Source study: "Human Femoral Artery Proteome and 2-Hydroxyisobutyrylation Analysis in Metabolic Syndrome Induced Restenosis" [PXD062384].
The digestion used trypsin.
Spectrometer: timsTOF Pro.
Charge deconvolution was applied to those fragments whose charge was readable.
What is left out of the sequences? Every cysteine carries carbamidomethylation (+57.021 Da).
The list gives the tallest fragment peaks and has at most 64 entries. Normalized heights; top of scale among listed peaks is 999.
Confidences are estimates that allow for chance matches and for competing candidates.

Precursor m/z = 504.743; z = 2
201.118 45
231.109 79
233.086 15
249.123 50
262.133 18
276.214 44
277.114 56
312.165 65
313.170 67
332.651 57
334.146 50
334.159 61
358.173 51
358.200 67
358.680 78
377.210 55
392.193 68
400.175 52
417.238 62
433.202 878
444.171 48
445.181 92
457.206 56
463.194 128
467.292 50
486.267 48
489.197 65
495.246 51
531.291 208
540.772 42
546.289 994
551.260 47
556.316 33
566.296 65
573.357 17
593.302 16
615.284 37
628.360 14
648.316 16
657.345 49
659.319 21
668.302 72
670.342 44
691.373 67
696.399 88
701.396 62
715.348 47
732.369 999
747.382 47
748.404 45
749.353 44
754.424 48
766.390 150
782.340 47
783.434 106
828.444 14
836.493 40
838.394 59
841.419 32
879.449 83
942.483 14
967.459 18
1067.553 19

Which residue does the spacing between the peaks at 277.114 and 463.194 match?
The gap equals 186.080 and corresponds to tryptophan (W), which has a residue mass of 186.079.

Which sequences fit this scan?
EFWLGNDK, very strong

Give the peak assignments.
- 732.37: y6
- 546.29: y5
- 433.20: y4
- 463.19: b3
- 445.18: b3-H2O
- 879.45: y7
- 277.11: b2
- 358.17: y3-H2O
- 249.12: a2
- 715.35: y6-NH3
- 615.28: b5-H2O

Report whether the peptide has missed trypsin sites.
Missed sites: 0.

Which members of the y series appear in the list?
y4, y5, y6 and y7.